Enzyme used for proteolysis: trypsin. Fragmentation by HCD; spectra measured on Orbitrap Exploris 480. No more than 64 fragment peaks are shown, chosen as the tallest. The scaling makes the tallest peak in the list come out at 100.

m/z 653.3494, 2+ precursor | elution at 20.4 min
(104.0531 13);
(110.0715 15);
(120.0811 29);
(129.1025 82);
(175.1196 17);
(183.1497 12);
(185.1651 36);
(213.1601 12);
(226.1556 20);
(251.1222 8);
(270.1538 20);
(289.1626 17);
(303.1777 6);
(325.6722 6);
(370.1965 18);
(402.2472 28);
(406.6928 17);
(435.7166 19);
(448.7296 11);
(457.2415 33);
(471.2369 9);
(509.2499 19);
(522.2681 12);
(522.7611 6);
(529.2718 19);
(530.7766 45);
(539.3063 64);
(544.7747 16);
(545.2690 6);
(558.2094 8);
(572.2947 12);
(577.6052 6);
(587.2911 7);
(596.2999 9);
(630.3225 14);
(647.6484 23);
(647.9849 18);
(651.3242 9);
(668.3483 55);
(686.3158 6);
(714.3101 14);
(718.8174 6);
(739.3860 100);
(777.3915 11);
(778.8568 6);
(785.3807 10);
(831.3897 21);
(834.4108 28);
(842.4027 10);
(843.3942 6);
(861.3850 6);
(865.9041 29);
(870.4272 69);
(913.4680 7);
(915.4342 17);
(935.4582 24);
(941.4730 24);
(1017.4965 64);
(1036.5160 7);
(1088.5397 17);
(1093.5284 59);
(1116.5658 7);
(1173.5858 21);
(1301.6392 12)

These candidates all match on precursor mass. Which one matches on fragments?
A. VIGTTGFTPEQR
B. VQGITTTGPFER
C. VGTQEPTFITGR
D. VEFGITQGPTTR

VIGTTGFTPEQR, choice A. b and y ions matched: 10 for A, 1 for B, 1 for C and 1 for D.

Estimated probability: 0.99
Annotated peaks: y(10) at 1093.53, a(2) at 185.17, Imm-F at 120.08, y(7) at 834.41, y(8) at 935.46, y(4) at 529.27, y(1) at 175.12, y(5) at 630.32, b(2) at 213.16, y(6) at 777.39, y(9) at 1036.52, y(2) at 303.18